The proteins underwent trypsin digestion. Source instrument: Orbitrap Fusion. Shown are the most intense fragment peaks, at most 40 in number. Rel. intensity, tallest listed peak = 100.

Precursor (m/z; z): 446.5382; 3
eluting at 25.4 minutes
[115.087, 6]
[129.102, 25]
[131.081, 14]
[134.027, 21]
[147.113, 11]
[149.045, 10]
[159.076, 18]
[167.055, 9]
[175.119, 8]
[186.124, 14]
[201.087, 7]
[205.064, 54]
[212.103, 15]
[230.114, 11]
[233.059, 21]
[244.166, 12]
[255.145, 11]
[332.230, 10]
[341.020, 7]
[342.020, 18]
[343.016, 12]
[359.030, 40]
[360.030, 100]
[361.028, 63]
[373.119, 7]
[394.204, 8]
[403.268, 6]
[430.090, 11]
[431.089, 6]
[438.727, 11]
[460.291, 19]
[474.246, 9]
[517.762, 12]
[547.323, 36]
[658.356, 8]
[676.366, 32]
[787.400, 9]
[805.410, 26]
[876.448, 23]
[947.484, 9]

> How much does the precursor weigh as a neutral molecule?
In daltons, 1336.593, from (m/z − 1.00728) × 3.

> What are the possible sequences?
* C(+58.01)AASAAEESGAGKK (confidence 0.99)

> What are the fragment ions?
129.102 → y1-H2O
131.081 → int AS-CO
134.027 → a1
147.113 → y1
159.076 → int AS
186.124 → int GK
201.087 → int AE
205.064 → a2
212.103 → int AAS-H2O
230.114 → int AAS
233.059 → b2
332.230 → y3
373.119 → b4-H2O
394.204 → y8-H2O++
403.268 → y4
438.727 → y9++
460.291 → y5
474.246 → y10++
517.762 → y11++
547.323 → y6
658.356 → y7-H2O
676.366 → y7
787.400 → y8-H2O
805.410 → y8
876.448 → y9
947.484 → y10

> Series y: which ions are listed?
y1, y3, y4, y5, y6, y7, y8, y9, y10 and y11.

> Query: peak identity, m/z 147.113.
It is y1 at m/z 147.113: the last residue (K), charge 1+.

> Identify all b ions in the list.
b2.

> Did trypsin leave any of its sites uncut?
1 missed, following K13.